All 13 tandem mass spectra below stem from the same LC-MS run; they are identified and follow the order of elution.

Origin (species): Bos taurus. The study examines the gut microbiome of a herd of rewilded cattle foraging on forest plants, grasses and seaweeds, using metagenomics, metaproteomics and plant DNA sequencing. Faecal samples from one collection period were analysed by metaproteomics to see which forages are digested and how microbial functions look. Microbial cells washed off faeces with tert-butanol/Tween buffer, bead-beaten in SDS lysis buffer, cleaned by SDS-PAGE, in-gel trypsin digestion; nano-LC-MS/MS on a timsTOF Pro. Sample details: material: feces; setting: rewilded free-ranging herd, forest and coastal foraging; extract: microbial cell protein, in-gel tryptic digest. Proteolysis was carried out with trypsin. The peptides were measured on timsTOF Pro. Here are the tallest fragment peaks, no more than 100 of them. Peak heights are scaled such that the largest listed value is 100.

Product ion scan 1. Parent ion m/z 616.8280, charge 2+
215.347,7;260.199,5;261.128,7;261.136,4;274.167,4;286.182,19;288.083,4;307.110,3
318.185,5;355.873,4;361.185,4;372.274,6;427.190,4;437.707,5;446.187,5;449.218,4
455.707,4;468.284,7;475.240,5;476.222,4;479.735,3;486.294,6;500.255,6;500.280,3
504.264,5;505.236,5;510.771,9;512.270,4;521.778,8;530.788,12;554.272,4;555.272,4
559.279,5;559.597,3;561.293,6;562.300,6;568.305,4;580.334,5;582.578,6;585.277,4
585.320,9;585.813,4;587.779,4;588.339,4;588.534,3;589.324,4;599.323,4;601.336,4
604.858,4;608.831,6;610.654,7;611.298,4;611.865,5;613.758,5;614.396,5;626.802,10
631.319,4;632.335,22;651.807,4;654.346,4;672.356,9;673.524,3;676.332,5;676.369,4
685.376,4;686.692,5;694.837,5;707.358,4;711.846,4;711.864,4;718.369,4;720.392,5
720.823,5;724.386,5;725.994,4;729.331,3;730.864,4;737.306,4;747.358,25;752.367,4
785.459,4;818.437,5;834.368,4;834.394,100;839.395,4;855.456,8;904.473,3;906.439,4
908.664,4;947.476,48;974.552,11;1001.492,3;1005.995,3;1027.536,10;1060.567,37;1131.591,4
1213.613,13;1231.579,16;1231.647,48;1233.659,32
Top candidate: TALLSDAISEGR, probability 99%
Theoretical neutral mass: 1231.6408 Da
Cleavages seen: 8 of 11
Marked peaks:
mz,ion
286.18,b3
361.19,y3
468.28,b5-H2O
486.29,b5
521.78,y10-H2O++
530.79,y10++
561.29,y5
632.34,y6
654.35,b7-H2O
672.36,b7
747.36,y7
834.39,y8
947.48,y9
1060.57,y10
1131.59,y11

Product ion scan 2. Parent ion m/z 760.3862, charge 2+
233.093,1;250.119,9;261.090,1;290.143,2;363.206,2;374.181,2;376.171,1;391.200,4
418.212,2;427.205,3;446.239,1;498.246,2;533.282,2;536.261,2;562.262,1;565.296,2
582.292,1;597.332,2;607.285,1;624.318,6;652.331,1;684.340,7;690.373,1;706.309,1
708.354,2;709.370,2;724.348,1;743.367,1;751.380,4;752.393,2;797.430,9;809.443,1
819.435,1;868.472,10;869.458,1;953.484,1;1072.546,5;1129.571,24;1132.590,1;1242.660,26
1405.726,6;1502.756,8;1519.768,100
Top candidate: NYLGGFALSVAHDR, probability 99%
Theoretical neutral mass: 1518.7579 Da
Cleavages seen: 10 of 13
Marked peaks:
mz,ion
250.12,a2
261.09,b2-NH3
290.14,y2
363.21,a3
391.20,b3
427.21,y3
498.25,y4
565.30,y11++
684.34,y6
706.31,b7-NH3
751.38,parent-H2O++
797.43,y7
868.47,y8
1072.55,y10
1129.57,y11
1242.66,y12
1405.73,y13
1519.77,parent

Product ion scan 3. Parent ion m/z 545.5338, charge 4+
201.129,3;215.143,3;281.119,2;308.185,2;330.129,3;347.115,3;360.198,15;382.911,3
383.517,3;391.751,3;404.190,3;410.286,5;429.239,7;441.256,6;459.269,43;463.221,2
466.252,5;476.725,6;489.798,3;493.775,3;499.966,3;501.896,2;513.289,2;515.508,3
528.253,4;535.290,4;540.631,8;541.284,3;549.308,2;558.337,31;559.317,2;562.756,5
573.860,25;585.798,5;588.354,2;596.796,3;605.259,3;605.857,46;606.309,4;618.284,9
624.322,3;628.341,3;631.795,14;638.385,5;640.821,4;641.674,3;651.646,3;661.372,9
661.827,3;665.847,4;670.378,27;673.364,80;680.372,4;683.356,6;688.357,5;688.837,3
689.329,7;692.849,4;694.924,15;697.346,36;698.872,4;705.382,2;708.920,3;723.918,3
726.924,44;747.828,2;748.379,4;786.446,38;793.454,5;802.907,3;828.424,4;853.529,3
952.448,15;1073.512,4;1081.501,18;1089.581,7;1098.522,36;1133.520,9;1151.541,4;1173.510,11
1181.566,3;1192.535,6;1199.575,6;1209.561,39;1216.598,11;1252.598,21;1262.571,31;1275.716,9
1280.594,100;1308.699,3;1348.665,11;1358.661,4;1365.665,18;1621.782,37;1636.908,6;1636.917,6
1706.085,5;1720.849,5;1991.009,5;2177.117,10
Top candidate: KAM[Oxidation]KGFGTDEQAIIDVVANR, probability 90%
Theoretical neutral mass: 2178.1103 Da
Cleavages seen: 9 of 19
Marked peaks:
mz,ion
360.20,y3
441.26,y8-H2O++
459.27,y4
476.73,b9++
541.28,parent-NH3++++
558.34,y5
631.80,b12-H2O++
673.36,y6
688.84,b13-NH3++
697.35,b13++
786.45,y7
952.45,b9
1081.50,b10
1181.57,a11
1192.54,b11-NH3
1209.56,b11
1216.60,b12-CH4SO
1252.60,a12
1262.57,b12-H2O
1280.59,b12
1621.78,b15
1720.85,b16

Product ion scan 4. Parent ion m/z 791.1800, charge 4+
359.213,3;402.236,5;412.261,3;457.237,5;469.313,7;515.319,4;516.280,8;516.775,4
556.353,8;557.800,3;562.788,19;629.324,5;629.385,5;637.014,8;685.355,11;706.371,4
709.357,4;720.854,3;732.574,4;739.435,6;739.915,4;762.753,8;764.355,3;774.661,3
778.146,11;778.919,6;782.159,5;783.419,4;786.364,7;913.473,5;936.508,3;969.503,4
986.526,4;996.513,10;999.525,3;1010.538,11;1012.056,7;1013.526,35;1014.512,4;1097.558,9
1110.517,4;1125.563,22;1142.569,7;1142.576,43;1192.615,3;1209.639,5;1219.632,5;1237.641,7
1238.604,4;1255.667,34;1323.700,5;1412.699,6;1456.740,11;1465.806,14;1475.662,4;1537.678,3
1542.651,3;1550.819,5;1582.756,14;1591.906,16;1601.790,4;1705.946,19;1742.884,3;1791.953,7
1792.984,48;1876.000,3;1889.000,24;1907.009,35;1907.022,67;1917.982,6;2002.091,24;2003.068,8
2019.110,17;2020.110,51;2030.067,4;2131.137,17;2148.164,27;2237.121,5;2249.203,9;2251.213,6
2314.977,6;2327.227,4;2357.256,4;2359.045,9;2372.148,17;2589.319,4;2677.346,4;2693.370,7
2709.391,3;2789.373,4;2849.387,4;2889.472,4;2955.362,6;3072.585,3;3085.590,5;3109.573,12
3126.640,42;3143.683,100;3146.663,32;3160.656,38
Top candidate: KQVLSNENTQLNSNNGYLSTVTIKIPASK, probability 90%
Theoretical neutral mass: 3160.6728 Da
Cleavages seen: 13 of 28
Marked peaks:
mz,ion
402.24,y4
457.24,b8++
469.31,b4
515.32,y5
556.35,b5
562.79,b10-H2O++
629.39,y12++
685.36,b12++
739.44,y14++
913.47,b8
986.53,a9
996.51,b9-H2O
1014.51,b9
1125.56,b10-NH3
1142.58,b10
1237.64,b11-H2O
1255.67,b11
1456.74,b13
1591.91,y15
1705.95,y16
1792.98,y17
1889.00,y18-H2O
1907.02,y18
2002.09,y19-H2O
2003.07,y19-NH3
2020.11,y19
2131.14,y20-NH3
2148.16,y20
2249.20,y21
2589.32,y24-NH3
2693.37,y25

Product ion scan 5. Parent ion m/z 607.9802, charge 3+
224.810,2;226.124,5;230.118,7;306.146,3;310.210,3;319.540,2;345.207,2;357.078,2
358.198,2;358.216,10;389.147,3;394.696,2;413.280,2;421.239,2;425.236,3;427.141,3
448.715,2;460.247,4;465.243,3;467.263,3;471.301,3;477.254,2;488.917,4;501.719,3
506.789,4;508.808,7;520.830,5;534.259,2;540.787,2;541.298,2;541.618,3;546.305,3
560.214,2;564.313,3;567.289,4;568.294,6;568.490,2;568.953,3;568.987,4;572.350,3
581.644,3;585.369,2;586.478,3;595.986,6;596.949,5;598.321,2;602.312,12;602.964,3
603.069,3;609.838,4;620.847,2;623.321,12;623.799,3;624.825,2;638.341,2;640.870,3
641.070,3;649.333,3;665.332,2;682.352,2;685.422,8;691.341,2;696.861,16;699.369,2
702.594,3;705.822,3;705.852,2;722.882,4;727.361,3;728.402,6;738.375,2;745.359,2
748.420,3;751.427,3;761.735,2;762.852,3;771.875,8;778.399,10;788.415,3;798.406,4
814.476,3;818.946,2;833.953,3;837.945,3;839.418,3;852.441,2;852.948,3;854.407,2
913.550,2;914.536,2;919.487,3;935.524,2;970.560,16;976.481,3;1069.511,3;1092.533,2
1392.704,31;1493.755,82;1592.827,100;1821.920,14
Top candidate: TQVTFFYPSGLSYRR, probability 90%
Theoretical neutral mass: 1820.9210 Da
Cleavages seen: 6 of 14
Marked peaks:
mz,ion
477.25,y3-NH3
540.79,y9-H2O++
602.31,parent-NH3+++
623.32,y10++
696.86,y11++
738.38,y12-H2O++
751.43,y6
788.42,y13-NH3++
852.44,y14-NH3++
852.95,y14-NH3++ iso1
935.52,y8
1392.70,y11
1493.76,y12
1592.83,y13

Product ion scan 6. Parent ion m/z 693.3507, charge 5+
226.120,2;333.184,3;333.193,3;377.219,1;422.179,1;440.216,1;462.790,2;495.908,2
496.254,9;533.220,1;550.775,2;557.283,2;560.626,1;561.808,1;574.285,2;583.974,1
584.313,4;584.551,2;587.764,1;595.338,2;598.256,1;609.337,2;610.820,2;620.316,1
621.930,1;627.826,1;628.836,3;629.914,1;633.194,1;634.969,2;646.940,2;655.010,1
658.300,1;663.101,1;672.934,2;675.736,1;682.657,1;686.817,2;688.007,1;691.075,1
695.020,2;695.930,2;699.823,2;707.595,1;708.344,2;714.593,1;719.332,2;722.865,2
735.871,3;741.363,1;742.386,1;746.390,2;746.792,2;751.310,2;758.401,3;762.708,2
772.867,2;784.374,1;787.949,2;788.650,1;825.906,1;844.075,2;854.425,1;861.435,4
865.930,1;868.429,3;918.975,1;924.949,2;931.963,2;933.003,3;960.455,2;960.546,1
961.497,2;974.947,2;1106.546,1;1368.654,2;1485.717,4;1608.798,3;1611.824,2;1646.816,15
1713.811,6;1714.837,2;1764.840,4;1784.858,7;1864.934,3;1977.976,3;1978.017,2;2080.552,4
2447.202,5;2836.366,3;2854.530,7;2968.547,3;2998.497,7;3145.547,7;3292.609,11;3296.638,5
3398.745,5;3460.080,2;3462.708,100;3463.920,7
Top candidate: GIFFSHRDM[Oxidation]HQILDAYENKKPFYLYTGR, probability 99%
Theoretical neutral mass: 3461.6979 Da
Cleavages seen: 13 of 27
Marked peaks:
mz,ion
333.18,y3
495.91,b12+++
496.25,y4
583.97,y14+++
609.34,y5
629.91,y25^5
686.82,b11++
758.40,y12++
1485.72,b12
1646.82,y26++
1713.81,b14
1784.86,b15
1864.93,y15
1978.02,y16
2447.20,b20
2836.37,b23-H2O
2998.50,y24
3145.55,y25
3292.61,y26
3462.71,parent

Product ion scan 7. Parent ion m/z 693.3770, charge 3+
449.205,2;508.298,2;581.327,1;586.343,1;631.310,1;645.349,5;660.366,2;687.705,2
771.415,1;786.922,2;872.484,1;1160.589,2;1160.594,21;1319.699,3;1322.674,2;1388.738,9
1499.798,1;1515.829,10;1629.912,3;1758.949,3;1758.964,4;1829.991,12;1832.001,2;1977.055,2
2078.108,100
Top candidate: TFAEIKPLYEQLHAYVR, probability 90%
Theoretical neutral mass: 2077.0997 Da
Cleavages seen: 7 of 16
Marked peaks:
mz,ion
449.21,b4
508.30,y4
631.31,PLYEQ internal
645.35,y5
687.71,parent-NH3+++
1160.59,y9-H2O
1388.74,y11
1499.80,y12-NH3
1629.91,y13
1758.95,y14
1829.99,y15
1977.06,y16
2078.11,parent

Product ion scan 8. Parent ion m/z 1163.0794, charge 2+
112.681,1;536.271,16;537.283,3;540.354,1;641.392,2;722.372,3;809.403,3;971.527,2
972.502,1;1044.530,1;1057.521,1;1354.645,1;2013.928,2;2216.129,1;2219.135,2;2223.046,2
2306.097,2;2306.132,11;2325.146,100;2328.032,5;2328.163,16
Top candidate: LVVDLTNTDPDVAYSSVPYEK, probability 90%
Theoretical neutral mass: 2324.1424 Da
Cleavages seen: 6 of 20
Marked peaks:
mz,ion
536.27,y4
641.39,b6
722.37,y6
809.40,y7
1354.65,y12
2013.93,y18
2325.15,parent

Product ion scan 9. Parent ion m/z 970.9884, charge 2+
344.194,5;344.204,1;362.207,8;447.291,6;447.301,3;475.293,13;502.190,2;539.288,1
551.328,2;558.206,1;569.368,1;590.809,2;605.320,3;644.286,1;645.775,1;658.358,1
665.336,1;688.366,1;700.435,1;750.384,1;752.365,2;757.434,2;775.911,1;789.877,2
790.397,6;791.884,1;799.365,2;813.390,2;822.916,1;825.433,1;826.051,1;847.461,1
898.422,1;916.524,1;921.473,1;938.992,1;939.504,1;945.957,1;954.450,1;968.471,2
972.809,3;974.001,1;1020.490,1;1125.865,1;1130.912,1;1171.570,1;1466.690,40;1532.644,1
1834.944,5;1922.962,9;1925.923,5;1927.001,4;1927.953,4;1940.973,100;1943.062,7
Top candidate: FTLLPGQDAFVM[Oxidation]AQTGTK, probability 90%
Theoretical neutral mass: 1939.9713 Da
Cleavages seen: 5 of 17
Marked peaks:
mz,ion
344.19,b3-H2O
362.21,b3
447.30,a4
475.29,b4
605.32,y6
688.37,y7-CH4SO
752.37,y7
757.43,b7
790.40,y15++
938.99,parent-CH4SO++
1466.69,y14
1940.97,parent

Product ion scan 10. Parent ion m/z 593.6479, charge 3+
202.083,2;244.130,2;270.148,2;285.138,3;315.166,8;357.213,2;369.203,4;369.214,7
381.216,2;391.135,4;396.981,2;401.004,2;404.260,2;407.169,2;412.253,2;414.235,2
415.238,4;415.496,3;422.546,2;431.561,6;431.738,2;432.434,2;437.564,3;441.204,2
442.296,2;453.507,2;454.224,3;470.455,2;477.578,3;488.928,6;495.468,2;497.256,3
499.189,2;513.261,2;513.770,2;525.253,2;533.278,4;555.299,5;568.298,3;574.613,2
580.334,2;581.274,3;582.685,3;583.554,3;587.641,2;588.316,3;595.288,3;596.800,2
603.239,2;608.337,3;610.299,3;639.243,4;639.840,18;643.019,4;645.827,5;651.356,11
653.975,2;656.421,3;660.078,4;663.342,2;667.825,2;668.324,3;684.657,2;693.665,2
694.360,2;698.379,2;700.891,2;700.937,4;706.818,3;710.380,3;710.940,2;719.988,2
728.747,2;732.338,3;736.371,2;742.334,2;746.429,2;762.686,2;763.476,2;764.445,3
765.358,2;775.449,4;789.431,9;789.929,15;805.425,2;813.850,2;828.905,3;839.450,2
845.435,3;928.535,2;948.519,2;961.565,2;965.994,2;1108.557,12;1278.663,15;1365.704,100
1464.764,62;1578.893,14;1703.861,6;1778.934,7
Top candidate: SNLVSGLVM[Oxidation]SIEEKTR, probability 90%
Theoretical neutral mass: 1777.9244 Da
Cleavages seen: 7 of 15
Marked peaks:
mz,ion
202.08,b2
244.13,VSG internal
315.17,b3
357.21,LVSG internal
404.26,y3
414.24,b4
431.74,y7++
488.93,y13+++
587.64,parent-H2O+++
639.84,y11++
789.43,y14++
789.93,y14++ iso1
845.44,y7-NH3
1108.56,y9
1278.66,y11
1365.70,y12
1464.76,y13
1778.93,parent

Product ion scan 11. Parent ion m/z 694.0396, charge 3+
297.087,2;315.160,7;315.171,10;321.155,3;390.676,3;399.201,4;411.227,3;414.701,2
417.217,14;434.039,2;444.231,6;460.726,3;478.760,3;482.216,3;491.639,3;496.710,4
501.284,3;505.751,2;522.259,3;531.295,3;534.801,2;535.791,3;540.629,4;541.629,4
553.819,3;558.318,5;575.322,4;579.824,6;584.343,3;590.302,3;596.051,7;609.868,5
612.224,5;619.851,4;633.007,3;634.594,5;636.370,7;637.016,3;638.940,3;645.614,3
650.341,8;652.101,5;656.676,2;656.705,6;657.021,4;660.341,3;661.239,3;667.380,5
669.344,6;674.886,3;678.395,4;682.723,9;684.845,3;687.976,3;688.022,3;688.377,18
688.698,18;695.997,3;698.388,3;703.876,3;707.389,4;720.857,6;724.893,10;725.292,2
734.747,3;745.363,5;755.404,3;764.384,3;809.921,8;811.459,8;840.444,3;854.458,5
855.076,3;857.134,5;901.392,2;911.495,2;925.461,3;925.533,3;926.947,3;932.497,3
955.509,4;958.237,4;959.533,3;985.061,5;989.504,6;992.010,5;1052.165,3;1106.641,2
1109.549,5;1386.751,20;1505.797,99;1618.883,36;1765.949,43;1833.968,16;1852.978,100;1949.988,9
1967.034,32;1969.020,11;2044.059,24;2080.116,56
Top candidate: LNSFLGDDIFLREISNVK, probability 90%
Theoretical neutral mass: 2079.1001 Da
Cleavages seen: 8 of 17
Marked peaks:
mz,ion
315.17,b3
444.23,b4-H2O
575.32,b5
609.87,y10++
667.38,y11++
688.38,parent-NH3+++
724.89,y12++
1505.80,y13
1618.88,y14
1765.95,y15
1852.98,y16
1949.99,y17-NH3
1967.03,y17
2080.12,parent

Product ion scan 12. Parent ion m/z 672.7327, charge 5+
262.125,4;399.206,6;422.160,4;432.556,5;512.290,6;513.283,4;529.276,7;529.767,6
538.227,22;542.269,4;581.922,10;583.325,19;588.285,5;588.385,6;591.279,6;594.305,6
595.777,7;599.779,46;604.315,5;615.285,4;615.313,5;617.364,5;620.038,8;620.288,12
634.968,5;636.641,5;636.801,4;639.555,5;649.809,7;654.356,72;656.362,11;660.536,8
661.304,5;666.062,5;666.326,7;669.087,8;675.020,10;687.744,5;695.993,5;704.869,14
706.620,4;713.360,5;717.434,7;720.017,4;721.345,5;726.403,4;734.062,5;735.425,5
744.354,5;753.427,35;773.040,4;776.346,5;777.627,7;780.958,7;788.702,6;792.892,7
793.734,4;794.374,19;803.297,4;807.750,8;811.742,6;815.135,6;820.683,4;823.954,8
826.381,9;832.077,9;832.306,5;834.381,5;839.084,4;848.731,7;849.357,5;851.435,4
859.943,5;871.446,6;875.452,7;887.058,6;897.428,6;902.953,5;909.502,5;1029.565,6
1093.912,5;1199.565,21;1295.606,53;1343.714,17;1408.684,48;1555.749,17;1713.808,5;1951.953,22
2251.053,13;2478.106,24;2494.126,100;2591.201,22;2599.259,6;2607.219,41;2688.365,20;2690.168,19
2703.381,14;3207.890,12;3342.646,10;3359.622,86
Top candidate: HGVEDFREIDPIFGTM[Oxidation]KDFENLVAAIHDK, probability 99%
Theoretical neutral mass: 3358.6292 Da
Cleavages seen: 14 of 28
Marked peaks:
mz,ion
399.21,y3
512.29,y4
538.23,b5
542.27,b9++
583.33,y5
599.78,b10++
654.36,y6
735.43,y7-H2O
753.43,y7
902.95,y16++
1295.61,b11
1408.68,b12
1555.75,b13
1713.81,b15
1951.95,y17
2251.05,b19
2494.13,b21
2607.22,b22
3359.62,parent

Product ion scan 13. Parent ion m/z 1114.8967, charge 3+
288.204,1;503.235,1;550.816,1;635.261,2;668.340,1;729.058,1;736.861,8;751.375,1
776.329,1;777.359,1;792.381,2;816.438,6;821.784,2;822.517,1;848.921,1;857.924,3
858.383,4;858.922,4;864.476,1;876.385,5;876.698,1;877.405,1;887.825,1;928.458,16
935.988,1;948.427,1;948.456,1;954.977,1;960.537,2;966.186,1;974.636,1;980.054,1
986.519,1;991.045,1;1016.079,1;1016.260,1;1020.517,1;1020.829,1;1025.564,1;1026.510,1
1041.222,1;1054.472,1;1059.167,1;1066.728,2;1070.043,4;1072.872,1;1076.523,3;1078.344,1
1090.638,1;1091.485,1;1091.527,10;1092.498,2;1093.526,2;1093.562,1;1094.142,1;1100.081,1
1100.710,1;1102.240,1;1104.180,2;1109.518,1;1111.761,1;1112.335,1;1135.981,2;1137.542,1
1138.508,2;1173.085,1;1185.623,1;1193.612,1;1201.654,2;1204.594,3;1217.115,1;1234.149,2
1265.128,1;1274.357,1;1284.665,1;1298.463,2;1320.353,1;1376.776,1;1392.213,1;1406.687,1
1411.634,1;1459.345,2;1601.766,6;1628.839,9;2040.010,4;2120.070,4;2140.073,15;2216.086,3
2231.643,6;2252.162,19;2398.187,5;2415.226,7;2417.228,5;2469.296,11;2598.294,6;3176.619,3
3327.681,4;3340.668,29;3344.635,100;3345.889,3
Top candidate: AAM[Oxidation]AAAQSGTPGPVFVELPLDVLYPYFM[Oxidation]VQK, probability 90%
Theoretical neutral mass: 3341.6716 Da
Cleavages seen: 12 of 30
Marked peaks:
mz,ion
503.24,b6
668.34,y5
858.38,b10-H2O
876.39,b10
928.46,y7
935.99,y15++
1091.53,y8
1093.56,parent-CH4SO+++
1100.08,y18-NH3++
1109.52,b13-H2O
1185.62,y20++
1204.59,y9
1234.15,y21++
1284.67,y22++
1601.77,b17
1628.84,y13
2040.01,b21
2252.16,b23
2398.19,b24-NH3
2415.23,b24